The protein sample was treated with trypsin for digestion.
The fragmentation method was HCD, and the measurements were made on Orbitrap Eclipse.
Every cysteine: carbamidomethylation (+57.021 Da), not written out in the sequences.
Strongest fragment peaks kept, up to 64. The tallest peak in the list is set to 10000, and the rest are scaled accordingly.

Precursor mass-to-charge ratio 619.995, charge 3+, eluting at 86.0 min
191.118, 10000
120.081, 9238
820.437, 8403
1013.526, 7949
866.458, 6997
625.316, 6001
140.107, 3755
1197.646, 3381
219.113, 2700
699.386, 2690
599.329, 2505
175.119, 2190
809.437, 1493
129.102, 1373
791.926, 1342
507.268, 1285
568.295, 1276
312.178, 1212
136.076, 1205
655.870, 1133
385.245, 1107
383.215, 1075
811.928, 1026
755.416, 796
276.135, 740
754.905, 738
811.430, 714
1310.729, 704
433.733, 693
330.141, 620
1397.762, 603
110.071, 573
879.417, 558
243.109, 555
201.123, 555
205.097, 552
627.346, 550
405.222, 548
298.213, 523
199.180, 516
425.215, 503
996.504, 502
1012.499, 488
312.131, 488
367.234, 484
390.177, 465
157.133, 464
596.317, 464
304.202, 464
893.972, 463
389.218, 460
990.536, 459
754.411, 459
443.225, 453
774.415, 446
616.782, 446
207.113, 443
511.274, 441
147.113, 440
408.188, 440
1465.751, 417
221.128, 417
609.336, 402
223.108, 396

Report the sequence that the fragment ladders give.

The precursor at m/z 619.995, charge 3+, has a neutral mass of 1856.963 Da.

y fragments, read from the C-terminus, starting with one water and one proton (19.018):
y1 175.119: +156.101 = R
y2 312.178: +137.059 = H
y3 383.215: +71.037 = A
y4 511.274: +128.059 = Q
y5 568.295: +57.021 = G
y6 625.316: +57.021 = G
y 809.437: +184.121 = a gap that may be A + L/I (this step gives no order)
y 866.458: +57.021 = G
y 1013.526: +147.068 = F
y 1197.646: +184.120 = a gap that may be A + L/I (this step gives no order)
y 1310.729: +113.083 = L/I
y 1397.762: +87.033 = S
Last y ion to whole peptide (MH+): 460.21 = unidentified residues

b series, reading in from the N-terminus, initial value a proton (1.007):
b2 219.113: +218.106 = a gap that may be A + F (this step gives no order)
b3 276.135: +57.022 = G

From b 276.135, y 1397.762 and the neutral mass: 185.08 = a gap that may be A + N, or G + Q (this step gives no order)

The steps fix (218.106 Da)G(185.08 Da)SL(184.120 Da)FG(184.121 Da)GGQAHR, where a mass stands for residues that they leave open. Any L could be I.

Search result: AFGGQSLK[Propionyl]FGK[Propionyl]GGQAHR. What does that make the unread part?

Gap 218.106 -> AF (218.106)
Gap 185.08 -> GQ (185.080)
Gap 184.120 -> K[Propionyl] (184.121)
Gap 184.121 -> K[Propionyl] (184.121)
Peptide mass: 1856.965 Da (calculated).

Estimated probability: 90%
Labelled peaks: 175.12 y1, 312.18 y2, 383.22 y3, 511.27 y4, 568.30 y5, 625.32 y6, 809.44 y7, 405.22 y7²⁺, 866.46 y8, 433.73 y8²⁺, 1013.53 y9, 507.27 y9²⁺, 1197.65 y10, 599.33 y10²⁺, 1310.73 y11, 655.87 y11²⁺, 1397.76 y12, 699.39 y12²⁺, 791.93 y14²⁺, 820.44 y15²⁺, 893.97 y16²⁺, 596.32 y16³⁺, 219.11 b2, 276.14 b3, 996.50 y9-NH3, 754.41 y13-H2O²⁺, 754.91 y13-NH3²⁺, 811.43 y15-H2O²⁺, 811.93 y15-NH3²⁺, 191.12 a2, 201.12 internal-SL, 205.10 internal-FG, 243.11 internal-GGQ, 298.21 internal-LK[Propionyl], 330.14 internal-GGQS, 367.23 internal-SLK[Propionyl]-H2O, 385.25 internal-SLK[Propionyl], 389.22 internal-K[Propionyl]FG, 390.18 internal-FGGQ, 110.07 Imm-H, 120.08 Imm-F